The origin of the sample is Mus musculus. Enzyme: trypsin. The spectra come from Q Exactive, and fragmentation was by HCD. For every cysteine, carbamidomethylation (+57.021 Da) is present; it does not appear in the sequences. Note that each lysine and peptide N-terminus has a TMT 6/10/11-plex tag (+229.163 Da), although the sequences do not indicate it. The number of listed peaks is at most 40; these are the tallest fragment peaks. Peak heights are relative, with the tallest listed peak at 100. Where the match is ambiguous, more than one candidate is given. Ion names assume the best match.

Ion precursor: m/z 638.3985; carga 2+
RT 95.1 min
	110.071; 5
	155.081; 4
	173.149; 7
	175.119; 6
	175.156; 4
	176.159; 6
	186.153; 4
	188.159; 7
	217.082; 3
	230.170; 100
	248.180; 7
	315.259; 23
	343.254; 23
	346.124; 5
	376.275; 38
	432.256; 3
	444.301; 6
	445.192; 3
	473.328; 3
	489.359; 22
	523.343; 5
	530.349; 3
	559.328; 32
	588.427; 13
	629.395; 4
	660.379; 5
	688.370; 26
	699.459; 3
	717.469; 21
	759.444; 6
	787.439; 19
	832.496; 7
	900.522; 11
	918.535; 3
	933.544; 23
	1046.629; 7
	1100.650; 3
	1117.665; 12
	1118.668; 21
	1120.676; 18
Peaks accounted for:
* 376.28 = y1+
* 489.36 = y2+
* 588.43 = y3+
* 717.47 = y4+
* 832.50 = y5+
* 933.54 = y6+
* 343.25 = b1+
* 444.30 = b2+
* 559.33 = b3+
* 688.37 = b4+
* 787.44 = b5+
* 900.52 = b6+
* 699.46 = y4-H2O+
* 315.26 = a1+
* 660.38 = a4+
* 759.44 = a5+
* 629.40 = parent-H2O++
* 217.08 = int TD
* 346.12 = int TDE
* 445.19 = int TDEV
* 230.17 = tag ion
Match: ITDEVLK
Estimated probability: 99%
Calculated monoisotopic mass: 1274.7851 Da
Precursor mass error: -2.1 ppm
Matched intensity: 76%
Cleavages seen: 6 of 6
Neutral mass: 1274.782 Da
Order taken from the database: none